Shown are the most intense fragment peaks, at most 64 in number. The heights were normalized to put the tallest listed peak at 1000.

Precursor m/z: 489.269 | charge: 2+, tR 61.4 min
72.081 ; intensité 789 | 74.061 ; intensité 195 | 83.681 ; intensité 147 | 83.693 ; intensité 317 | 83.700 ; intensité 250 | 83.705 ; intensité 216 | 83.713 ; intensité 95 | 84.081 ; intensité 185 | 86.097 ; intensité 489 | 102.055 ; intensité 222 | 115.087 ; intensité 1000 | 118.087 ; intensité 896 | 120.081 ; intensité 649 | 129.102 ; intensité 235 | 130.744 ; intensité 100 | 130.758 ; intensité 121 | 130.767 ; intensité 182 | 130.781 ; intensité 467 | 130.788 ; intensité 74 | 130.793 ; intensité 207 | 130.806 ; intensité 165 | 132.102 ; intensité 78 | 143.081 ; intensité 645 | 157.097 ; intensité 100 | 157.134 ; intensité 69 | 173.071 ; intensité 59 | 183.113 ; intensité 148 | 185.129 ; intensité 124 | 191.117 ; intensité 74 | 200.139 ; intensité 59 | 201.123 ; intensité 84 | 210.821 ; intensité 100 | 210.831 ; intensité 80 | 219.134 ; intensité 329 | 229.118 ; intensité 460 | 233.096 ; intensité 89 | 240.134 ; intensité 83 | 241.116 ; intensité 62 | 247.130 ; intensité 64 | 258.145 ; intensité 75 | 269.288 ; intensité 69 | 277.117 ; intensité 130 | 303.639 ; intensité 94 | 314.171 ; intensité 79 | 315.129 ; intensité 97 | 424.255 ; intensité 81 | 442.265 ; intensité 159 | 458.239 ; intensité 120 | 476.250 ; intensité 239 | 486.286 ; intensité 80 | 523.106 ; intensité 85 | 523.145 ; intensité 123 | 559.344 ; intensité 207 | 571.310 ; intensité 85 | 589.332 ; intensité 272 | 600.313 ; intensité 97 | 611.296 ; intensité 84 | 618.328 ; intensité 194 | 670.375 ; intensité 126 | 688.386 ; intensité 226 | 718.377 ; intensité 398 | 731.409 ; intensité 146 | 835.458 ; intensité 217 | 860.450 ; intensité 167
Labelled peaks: 72.081 (imm(V)) | 84.081 (imm(K-NH3)) | 86.097 (imm(L/I)) | 102.055 (imm(E)) | 115.087 (a2+) | 118.087 (y1+) | 120.081 (imm(F)) | 143.081 (b2+) | 157.134 (int(AL-CO)) | 185.129 (int(AL)) | 200.139 (int(KA)) | 229.118 (y2-H2O+) | 240.134 (int(EK-H2O)) | 247.130 (y2+) | 258.145 (int(EK)) | 277.117 (int(FE)) | 314.171 (int(ALE)) | 442.265 (int(EKAL)) | 476.250 (int(AFEK)) | 559.344 (y5+) | 600.313 (b6-H2O+) | 618.328 (b6+) | 670.375 (y6-H2O+) | 688.386 (y6+) | 731.409 (b7+) | 835.458 (y7+) | 860.450 (b8+)
Candidate: AAFEKALEV
Match probability: 99%
Modified residues: none
Theoretical neutral mass: 976.5229 Da
Source protein: Interferon-induced protein with tetratricopeptide repeats 5 (IFIT5, Q13325)
Location: 161-169
Species: Homo sapiens
Precursor neutral mass: 976.523 Da
Residues whose order the peaks leave open: K5-A6

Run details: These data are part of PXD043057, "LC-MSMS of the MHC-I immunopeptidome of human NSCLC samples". Material from Homo sapiens was analysed. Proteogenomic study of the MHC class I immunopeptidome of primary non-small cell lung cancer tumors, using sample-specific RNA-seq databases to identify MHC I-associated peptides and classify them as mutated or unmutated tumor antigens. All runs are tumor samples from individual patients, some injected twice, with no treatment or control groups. The sample: material: lung tumor tissue; clinical group: non-small cell lung carcinoma; extract: MHC class I immunoprecipitation (W6/32), eluted peptides. No enzymatic digestion preceded the measurement of these peptides. The peptides were measured on orbitrap.